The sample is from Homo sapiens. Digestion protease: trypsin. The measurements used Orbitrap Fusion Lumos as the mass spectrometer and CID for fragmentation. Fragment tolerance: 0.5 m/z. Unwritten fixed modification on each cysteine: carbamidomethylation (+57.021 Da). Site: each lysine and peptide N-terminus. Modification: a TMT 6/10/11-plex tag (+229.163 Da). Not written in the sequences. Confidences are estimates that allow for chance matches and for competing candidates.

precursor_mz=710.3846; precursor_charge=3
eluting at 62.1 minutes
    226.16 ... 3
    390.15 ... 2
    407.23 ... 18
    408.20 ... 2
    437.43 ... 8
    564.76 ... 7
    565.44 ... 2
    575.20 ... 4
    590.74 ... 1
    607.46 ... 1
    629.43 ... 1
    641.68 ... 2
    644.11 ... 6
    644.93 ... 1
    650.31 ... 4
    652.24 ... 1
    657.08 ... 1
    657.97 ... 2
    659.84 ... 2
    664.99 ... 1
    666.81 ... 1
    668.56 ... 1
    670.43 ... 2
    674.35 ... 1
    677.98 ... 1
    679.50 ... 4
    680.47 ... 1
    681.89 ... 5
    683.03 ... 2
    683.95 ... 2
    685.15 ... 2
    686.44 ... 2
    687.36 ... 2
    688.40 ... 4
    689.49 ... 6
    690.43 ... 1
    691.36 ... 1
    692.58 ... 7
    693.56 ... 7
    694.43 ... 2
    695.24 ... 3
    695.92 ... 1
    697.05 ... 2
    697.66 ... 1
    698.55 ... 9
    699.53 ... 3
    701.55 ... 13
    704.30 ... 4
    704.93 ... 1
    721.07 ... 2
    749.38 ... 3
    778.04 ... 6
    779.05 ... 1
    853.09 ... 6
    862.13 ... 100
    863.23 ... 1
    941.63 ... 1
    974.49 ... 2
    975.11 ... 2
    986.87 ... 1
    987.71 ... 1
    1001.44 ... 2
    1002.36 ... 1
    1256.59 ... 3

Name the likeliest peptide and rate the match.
{"SQAKPGTPGGTGGPAPQY": "99%"}

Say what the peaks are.
ion	m/z
y3+	407.23
y3+ isotope	408.20
b4++	437.43
y5+	575.20
y7+	689.49
y7+ isotope	690.43
b11++	721.07
b12++	749.38
b13++	778.04
b15-H2O++	853.09
b15++	862.13
b17++	974.49
y11+	1001.44
y11+ isotope	1002.36
y14+	1256.59

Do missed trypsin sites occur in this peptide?
Count: 0.

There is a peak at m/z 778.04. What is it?
For m/z 778.04, the assignment is b13++: the first 13 residues (SQAKPGTPGGTGG), charge 2+.

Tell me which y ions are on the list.
y3, y5, y7, y11 and y14.

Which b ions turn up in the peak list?
b4, b11, b12, b13, b15 and b17.